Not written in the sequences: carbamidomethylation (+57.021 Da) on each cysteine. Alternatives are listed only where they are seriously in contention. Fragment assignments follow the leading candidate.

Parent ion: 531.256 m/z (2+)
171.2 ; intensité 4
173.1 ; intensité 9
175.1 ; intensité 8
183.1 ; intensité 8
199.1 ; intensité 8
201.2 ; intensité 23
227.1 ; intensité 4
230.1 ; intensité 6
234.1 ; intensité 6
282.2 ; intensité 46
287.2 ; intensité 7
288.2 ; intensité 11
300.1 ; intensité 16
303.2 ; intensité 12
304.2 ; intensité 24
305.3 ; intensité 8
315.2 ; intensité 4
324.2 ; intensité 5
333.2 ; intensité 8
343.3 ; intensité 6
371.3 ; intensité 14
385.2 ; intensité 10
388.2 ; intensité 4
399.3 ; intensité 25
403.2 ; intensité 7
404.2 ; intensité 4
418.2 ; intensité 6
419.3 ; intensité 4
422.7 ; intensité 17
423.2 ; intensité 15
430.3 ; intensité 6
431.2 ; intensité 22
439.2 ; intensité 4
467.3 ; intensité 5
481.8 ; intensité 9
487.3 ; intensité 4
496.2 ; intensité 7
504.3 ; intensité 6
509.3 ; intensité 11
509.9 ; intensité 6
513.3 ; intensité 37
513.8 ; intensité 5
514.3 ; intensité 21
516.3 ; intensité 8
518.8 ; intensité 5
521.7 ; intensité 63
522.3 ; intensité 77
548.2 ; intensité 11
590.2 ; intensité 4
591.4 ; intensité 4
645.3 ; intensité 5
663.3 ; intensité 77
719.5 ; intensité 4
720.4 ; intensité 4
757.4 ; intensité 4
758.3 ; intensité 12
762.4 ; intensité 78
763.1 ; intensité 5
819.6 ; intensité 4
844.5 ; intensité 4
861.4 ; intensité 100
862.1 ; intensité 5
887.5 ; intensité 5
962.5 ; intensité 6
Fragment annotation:
173.1,a2
175.1,y1
183.1,b2-H2O
201.2,b2
282.2,b3-H2O
287.2,y2-NH3
300.1,b3
304.2,y2
371.3,a4
399.3,b4
431.2,y7++
481.8,y8++
496.2,b5-H2O
514.3,b5
522.3,precursor-H2O++
548.2,y4
645.3,y5-H2O
663.3,y5
758.3,b7
762.4,y6
861.4,y7
887.5,b8
962.5,y8
Interpretation: VTVVDEDER (99%)
PTMs: none
Explained intensity: 64%
Cleavages seen: 7 of 8
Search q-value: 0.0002
Taxon: Prymnesium parvum
Stretches of unproven order: E6-D7

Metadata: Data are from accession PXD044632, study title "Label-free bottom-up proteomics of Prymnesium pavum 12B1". Source organism: Prymnesium parvum. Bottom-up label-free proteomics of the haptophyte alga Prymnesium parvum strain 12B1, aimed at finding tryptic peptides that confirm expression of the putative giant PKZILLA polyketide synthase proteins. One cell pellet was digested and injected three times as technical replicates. Sample details: strain: 12B1; material: lyophilized cell pellet; extract: tryptic peptides (urea/SDS lysate). Digest: trypsin. The instrument was Orbitrap Fusion, and the fragmentation method was CID. The fragment scans are low resolution (about ±0.5 m/z).